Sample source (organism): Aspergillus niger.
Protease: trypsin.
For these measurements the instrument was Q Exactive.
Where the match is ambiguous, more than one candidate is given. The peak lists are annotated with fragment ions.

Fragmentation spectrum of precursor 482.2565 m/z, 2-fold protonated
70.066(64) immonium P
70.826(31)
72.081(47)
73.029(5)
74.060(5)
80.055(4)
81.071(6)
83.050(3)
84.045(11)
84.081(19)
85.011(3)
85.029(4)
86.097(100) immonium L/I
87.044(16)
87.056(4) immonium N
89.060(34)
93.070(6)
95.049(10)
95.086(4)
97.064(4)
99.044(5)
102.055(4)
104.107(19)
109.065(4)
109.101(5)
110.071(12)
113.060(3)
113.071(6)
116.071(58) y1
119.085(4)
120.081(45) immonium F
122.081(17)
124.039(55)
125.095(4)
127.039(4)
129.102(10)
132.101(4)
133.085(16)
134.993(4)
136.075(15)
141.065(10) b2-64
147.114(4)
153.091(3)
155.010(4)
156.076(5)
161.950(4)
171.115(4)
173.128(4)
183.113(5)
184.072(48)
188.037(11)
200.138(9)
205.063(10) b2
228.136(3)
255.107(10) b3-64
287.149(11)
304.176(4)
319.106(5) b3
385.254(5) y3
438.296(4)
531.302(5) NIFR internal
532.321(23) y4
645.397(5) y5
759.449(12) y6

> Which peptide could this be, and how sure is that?
GM(ox)NIFRIP
How sure: confident, 98%

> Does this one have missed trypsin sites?
Uncut after R6; total 1.

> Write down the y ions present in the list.
y1, y3, y4, y5 and y6.

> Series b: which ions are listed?
b2 and b3.

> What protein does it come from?
cellulase (ABL_06056, A0A100ILF3), residues 70 to 77 (shared; other genes: 3).